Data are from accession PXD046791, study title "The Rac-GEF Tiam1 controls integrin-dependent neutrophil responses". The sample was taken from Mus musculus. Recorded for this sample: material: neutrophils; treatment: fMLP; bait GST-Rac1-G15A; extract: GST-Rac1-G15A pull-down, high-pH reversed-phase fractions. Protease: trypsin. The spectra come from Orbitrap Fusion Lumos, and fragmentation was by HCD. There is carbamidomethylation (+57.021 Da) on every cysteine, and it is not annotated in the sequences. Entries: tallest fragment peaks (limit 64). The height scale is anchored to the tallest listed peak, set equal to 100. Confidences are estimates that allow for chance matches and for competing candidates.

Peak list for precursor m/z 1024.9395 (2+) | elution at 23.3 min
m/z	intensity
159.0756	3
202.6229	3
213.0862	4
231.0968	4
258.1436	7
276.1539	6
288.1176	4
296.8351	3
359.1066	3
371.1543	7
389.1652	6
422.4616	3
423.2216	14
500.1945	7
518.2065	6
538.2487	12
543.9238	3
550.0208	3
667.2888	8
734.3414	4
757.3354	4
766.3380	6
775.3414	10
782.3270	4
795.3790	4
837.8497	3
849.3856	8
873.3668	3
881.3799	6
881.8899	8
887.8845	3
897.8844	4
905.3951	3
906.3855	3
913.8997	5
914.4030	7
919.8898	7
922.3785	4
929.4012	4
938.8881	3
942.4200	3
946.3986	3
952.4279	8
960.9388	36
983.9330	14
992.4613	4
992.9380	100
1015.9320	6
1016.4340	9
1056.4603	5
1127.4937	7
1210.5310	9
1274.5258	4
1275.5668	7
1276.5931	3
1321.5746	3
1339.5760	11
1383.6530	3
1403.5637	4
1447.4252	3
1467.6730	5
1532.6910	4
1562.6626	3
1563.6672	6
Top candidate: SAETEKEM(ox)ANM(ox)KEDFEK
ID confidence: 99%
Elemental formula: C83H133N21O35S2
Calculated monoisotopic mass: 2047.8714 Da
Precursor error: -3.4 ppm
Share of listed intensity explained: 63%
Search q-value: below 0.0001
Measured neutral mass: 2047.864 Da
Residues the ladder does not order: S1-A2, E16-K17
Identified fragments: b_2 (159.0756) | y_2-H2O (258.1436) | y_2 (276.1539) | b_3 (288.1176) | b_4-H2O (371.1543) | b_4 (389.1652) | y_3 (423.2216) | b_5-H2O (500.1945) | b_5 (518.2065) | y_4 (538.2487) | y_5 (667.2888) | y_12-CH4SO²⁺ (734.3414) | b_7-H2O (757.3354) | y_12²⁺ (766.3380) | b_7 (775.3414) | y_6 (795.3790) | y_14-CH4SO²⁺ (849.3856) | y_14²⁺ (881.3799) | b_8 (922.3785) | y_7 (942.4200) | y_8-CH4SO (992.4613) | p-CH4SO²⁺ (992.9380) | p-H2O²⁺ (1015.9320) | p-NH3²⁺ (1016.4340) | y_8 (1056.4603) | y_9 (1127.4937) | y_10-CH4SO (1210.5310) | y_10 (1274.5258) | y_11-CH4SO (1339.5760) | y_11 (1403.5637) | y_12-CH4SO (1467.6730) | b_14-CH4SO (1562.6626)